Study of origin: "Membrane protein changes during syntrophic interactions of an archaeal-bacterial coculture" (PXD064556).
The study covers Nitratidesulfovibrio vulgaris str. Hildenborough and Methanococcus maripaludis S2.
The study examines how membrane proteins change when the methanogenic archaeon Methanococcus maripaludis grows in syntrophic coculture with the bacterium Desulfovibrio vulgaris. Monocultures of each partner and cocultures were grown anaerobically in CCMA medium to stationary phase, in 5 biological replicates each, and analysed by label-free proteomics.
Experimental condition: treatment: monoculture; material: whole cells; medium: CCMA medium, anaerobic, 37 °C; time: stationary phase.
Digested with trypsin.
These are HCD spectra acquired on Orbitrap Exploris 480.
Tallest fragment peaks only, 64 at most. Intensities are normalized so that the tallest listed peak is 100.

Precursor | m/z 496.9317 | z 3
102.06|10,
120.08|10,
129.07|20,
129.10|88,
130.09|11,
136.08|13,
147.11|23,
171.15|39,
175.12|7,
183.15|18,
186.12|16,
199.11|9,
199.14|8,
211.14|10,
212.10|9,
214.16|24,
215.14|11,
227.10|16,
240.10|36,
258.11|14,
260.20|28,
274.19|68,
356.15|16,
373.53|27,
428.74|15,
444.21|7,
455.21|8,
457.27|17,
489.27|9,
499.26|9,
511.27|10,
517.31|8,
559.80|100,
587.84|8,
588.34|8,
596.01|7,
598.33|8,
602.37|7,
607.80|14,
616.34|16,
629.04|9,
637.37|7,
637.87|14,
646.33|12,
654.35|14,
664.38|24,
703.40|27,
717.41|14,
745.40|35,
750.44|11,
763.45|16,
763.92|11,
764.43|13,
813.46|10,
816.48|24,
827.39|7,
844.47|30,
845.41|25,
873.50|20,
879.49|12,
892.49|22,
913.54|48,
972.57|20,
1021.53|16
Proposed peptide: EQLPEEVFKDVR
Estimated probability: 99%
Formula: C66H105N17O22 | Monoisotopic mass: 1487.7620 Da | Precursor mass error: +7.6 ppm | Explained intensity: 33% | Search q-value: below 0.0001
Matched peaks:
102.06|10 a1,
120.08|10 imm F,
129.07|20 none,
129.10|88 none,
130.09|11 none,
136.08|13 none,
147.11|23 none,
171.15|39 none,
175.12|7 y1,
183.15|18 none,
186.12|16 none,
199.11|9 none,
199.14|8 none,
211.14|10 none,
212.10|9 none,
214.16|24 none,
215.14|11 none,
227.10|16 none,
240.10|36 b2-H2O,
258.11|14 b2,
260.20|28 none,
274.19|68 y2,
356.15|16 int. PEE,
373.53|27 y9(3+),
428.74|15 none,
444.21|7 none,
455.21|8 int. PEEV,
457.27|17 none,
489.27|9 none,
499.26|9 none,
511.27|10 y8(2+),
517.31|8 y4,
559.80|100 y9(2+),
587.84|8 none,
588.34|8 none,
596.01|7 none,
598.33|8 none,
602.37|7 none,
607.80|14 none,
616.34|16 y10(2+),
629.04|9 none,
637.37|7 none,
637.87|14 none,
646.33|12 none,
654.35|14 none,
664.38|24 y5,
703.40|27 none,
717.41|14 none,
745.40|35 none,
750.44|11 none,
763.45|16 y6,
763.92|11 none,
764.43|13 none,
813.46|10 none,
816.48|24 none,
827.39|7 none,
844.47|30 none,
845.41|25 none,
873.50|20 none,
879.49|12 none,
892.49|22 y7,
913.54|48 none,
972.57|20 none,
1021.53|16 y8
Likely co-fragmented peptide: VVNRVEFVKPITLNDIK, 4+, precursor 496.80. Ions: y1 (147.11); b2 (199.14); y2 (260.20); y4 (489.27); y6 (703.40); y7 (816.48); b7 (844.47); y8 (913.54)